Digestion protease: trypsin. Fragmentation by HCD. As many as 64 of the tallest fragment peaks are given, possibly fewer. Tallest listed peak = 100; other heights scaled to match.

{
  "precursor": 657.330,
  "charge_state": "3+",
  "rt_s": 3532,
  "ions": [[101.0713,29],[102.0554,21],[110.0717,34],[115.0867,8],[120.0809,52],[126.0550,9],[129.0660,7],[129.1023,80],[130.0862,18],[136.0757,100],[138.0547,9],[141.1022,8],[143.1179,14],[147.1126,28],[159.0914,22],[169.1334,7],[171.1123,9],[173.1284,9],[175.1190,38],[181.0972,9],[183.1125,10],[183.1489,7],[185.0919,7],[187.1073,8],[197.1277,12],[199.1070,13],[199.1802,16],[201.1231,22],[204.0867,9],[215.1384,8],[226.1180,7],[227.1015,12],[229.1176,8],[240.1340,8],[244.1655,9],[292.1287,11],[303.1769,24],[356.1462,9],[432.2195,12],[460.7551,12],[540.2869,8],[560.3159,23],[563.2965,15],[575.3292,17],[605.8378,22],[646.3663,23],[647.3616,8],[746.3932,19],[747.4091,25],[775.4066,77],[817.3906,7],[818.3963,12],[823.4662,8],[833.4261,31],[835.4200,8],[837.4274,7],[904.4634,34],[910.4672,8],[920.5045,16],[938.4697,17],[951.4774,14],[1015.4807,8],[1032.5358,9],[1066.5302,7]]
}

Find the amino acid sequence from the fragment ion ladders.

With a charge of 3+, the precursor at m/z 657.330 amounts to 1968.968 Da as a neutral molecule.

y ladder (C-terminus first), start = water + proton (19.018):
y1 175.1190: +156.1012 = R
y2 303.1769: +128.0579 = Q
y3 432.2195: +129.0426 = E
y4 560.3159: +128.0964 = K
y5 746.3932: +186.0773 = W
y6 833.4261: +87.0329 = S
y7 904.4634: +71.0373 = A
Delta (MH+ - last y): 1065.51 = an open gap

The b-ion series, read from the N-terminus, with a start of 1.007 (one proton):
b? 575.3292: +574.3219 = an open gap
b? 646.3663: +71.0371 = A
b? 775.4066: +129.0403 = E
b? 938.4697: +163.0631 = Y
b? 1066.5302: +128.0605 = Q

From these steps alone: {574.3219}AEYQASWKEQR.

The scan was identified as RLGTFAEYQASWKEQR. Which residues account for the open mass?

The gap of 574.3219 is RLGTF, calculated 574.323.
Total: 1968.981 Da calculated, 1968.968 Da from the precursor.

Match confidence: 90%
Peak identities: 101.0713 = immonium Q | 102.0554 = immonium E | 120.0809 = immonium F | 136.0757 = immonium Y | 143.1179 = int LG-CO | 159.0914 = immonium W | 171.1123 = int LG | 175.1190 = y1 | 292.1287 = int YQ | 303.1769 = y2 | 432.2195 = y3 | 560.3159 = y4 | 575.3292 = b5 | 646.3663 = b6 | 746.3932 = y5 | 747.4091 = a7 | 775.4066 = b7 | 833.4261 = y6 | 904.4634 = y7 | 938.4697 = b8 | 1066.5302 = b9